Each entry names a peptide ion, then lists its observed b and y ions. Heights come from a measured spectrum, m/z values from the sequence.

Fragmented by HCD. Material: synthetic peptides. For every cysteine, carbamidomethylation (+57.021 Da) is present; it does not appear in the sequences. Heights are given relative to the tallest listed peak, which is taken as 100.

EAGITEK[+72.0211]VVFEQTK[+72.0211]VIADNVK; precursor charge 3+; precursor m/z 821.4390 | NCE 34
1562.842: 10 "y13"
1463.774: 13 "y12"
1316.706: 16 "y11"
1275.647: 7 "b11"
1187.663: 12 "y10"
1146.604: 8 "b10"
1059.604: 36 "y9"
999.536: 23 "b9"
958.557: 39 "y8"
900.467: 29 "b8"
801.399: 30 "b7"
758.441: 100 "y7"
659.372: 100 "y6"
546.288: 83 "y5"
475.251: 43 "y4"
472.240: 10 "b5"
401.203: 6 "b7^2"
371.193: 15 "b4"
360.224: 21 "y3"
258.108: 32 "b3"
246.181: 10 "y2"
201.087: 8 "b2"
147.113: 19 "y1"

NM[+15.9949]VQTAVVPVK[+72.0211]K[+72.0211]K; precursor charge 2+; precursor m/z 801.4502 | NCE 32
1340.815: 6 "y11"
1255.672: 1 "b11"
1241.746: 14 "y10"
1113.688: 21 "y9"
1012.640: 13 "y8"
956.487: 1 "b9"
941.603: 14 "y7"
859.434: 2 "b8"
842.535: 20 "y6"
760.366: 6 "b7"
743.466: 86 "y5"
670.911: 1 "y11^2"
661.297: 2 "b6"
646.413: 1 "y4"
628.339: 4 "b11^2"
590.260: 3 "b5"
557.348: 1 "y9^2"
547.345: 26 "y3"
489.213: 7 "b4"
421.771: 1 "y6^2"
361.154: 28 "b3"
347.229: 18 "y2"
262.086: 100 "b2"
147.113: 16 "y1"

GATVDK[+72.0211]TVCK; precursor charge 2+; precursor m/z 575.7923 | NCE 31
1004.472: 1 "b9"
844.441: 1 "b8"
822.403: 1 "y6"
745.373: 3 "b7"
644.325: 7 "b6"
511.763: 3 "y8^2"
444.209: 14 "b5"
329.182: 20 "b4"
230.114: 100 "b3"
147.113: 61 "y1"
129.066: 53 "b2"

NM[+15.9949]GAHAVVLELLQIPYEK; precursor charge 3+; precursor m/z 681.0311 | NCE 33
1151.588: 13 "b11"
1038.504: 31 "b10"
909.461: 14 "b9"
890.504: 23 "y16^2"
890.498: 23 "y7"
801.937: 25 "b15^2"
796.377: 34 "b8"
777.414: 13 "y6"
697.309: 29 "b7"
649.356: 24 "y5"
598.240: 18 "b6"
536.271: 100 "y4"
519.755: 11 "b10^2"
439.219: 12 "y3"
349.158: 9 "b7^2"
325.181: 10 "y5^2"
276.155: 20 "y2"
147.113: 38 "y1"

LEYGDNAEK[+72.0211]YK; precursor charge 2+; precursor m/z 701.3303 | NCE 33
1288.569: 13 "y10"
1159.527: 100 "y9"
996.463: 92 "y8"
939.442: 26 "y7"
892.368: 1 "b8"
824.415: 33 "y6"
763.326: 1 "b7"
710.372: 26 "y5"
639.335: 33 "y4"
580.267: 7 "y9^2"
578.246: 1 "b5"
510.292: 42 "y3"
470.225: 1 "y7^2"
463.219: 1 "b4"
412.711: 1 "y6^2"
406.197: 2 "b3"
310.176: 23 "y2"
243.134: 80 "b2"
147.113: 17 "y1"

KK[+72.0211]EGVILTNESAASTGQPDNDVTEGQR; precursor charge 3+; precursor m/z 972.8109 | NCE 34
1574.704: 5 "y15"
1503.667: 8 "y14"
1416.635: 12 "y13"
1413.758: 6 "b13"
1315.587: 22 "y12"
1258.566: 6 "y11"
1130.507: 100 "y10"
1055.609: 7 "b9"
1033.454: 9 "y9"
941.567: 7 "b8"
918.428: 17 "y8"
840.519: 16 "b7"
804.385: 6 "y7"
727.435: 15 "b6"
689.358: 19 "y6"
614.351: 14 "b5"
592.830: 7 "b10^2"
590.289: 12 "y5"
565.757: 18 "y10^2"
360.199: 18 "y3"
175.119: 9 "y1"

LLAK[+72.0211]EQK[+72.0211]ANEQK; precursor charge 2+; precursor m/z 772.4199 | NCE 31
1430.749: 3 "y11"
1317.664: 48 "y10"
1246.627: 8 "y9"
1046.511: 100 "y8"
955.546: 10 "b7"
917.469: 20 "y7"
789.410: 73 "y6"
627.371: 3 "b5"
623.817: 29 "y9^2"
589.294: 59 "y5"
518.257: 70 "y4"
498.329: 16 "b4"
298.213: 10 "b3"
275.171: 18 "y2"
227.175: 88 "b2"
147.113: 30 "y1"

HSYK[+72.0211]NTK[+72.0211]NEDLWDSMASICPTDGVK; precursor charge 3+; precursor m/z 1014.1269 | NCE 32
1474.681: 90 "b11"
1452.157: 23 "y24^2"
1246.570: 85 "b9"
1119.506: 14 "y19^2"
1117.527: 57 "b8"
1076.468: 24 "b17^2"
1019.448: 16 "y18^2"
1003.484: 63 "b7"
931.913: 18 "b14^2"
889.445: 26 "y8"
830.884: 14 "b12^2"
803.368: 19 "b6"
783.850: 16 "y14^2"
737.844: 36 "b11^2"
702.321: 43 "b5"
681.302: 17 "b10^2"
623.789: 27 "b9^2"
616.330: 100 "y6"
588.278: 79 "b4"
559.267: 30 "b8^2"
519.277: 8 "y5"
502.246: 14 "b7^2"
388.162: 6 "b3"
303.203: 31 "y3"
246.181: 8 "y2"
225.098: 7 "b2"
147.113: 82 "y1"